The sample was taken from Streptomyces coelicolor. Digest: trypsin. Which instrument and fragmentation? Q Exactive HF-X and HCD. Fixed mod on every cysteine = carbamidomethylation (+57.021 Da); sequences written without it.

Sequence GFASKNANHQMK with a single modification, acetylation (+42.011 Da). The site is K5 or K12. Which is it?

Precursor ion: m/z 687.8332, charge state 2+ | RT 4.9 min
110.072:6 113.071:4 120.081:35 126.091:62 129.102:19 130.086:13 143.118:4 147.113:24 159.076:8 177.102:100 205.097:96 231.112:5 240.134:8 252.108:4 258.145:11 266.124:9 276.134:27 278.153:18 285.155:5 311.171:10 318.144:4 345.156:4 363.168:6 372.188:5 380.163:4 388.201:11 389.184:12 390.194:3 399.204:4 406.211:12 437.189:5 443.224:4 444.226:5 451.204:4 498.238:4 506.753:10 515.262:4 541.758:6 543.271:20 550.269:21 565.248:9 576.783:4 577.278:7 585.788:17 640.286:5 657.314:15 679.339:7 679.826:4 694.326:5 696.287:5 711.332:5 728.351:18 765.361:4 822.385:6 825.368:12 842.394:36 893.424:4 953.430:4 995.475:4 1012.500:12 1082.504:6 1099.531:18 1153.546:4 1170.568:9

K5 is the site: GFASK[Acetyl]NANHQMK. y1 at 147.113, y4 at 543.271 and y7 at 842.394 can be explained by K5 but not by K12.

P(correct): 99%
Peaks accounted for:
- imm H, 110.072
- imm F, 120.081
- imm K(ac)-NH3, 126.091
- y1-H2O, 129.102
- y1-NH3, 130.086
- imm K(ac), 143.118
- y1, 147.113
- AS internal, 159.076
- a2, 177.102
- b2, 205.097
- SK[Acetyl]-H2O internal, 240.134
- NH internal, 252.108
- SK[Acetyl] internal, 258.145
- HQ internal, 266.124
- b3, 276.134
- y2, 278.153
- K[Acetyl]N internal, 285.155
- b4-H2O, 345.156
- b4, 363.168
- SK[Acetyl]N internal, 372.188
- y3-H2O, 388.201
- y3-NH3, 389.184
- y3, 406.211
- NANH internal, 437.189
- ASK[Acetyl]N internal, 443.224
- ANHQ internal, 451.204
- y8-NH3²⁺, 498.238
- y8²⁺, 506.753
- b5-H2O, 515.262
- y9-NH3²⁺, 541.758
- y4, 543.271
- y9²⁺, 550.269
- y10-H2O²⁺, 576.783
- y10-NH3²⁺, 577.278
- y10²⁺, 585.788
- y5-NH3, 640.286
- y5, 657.314
- y6, 728.351
- y7-NH3, 825.368
- y7, 842.394
- y8-NH3, 995.475
- y8, 1012.500
- y9-NH3, 1082.504
- y9, 1099.531
- y10-NH3, 1153.546
- y10, 1170.568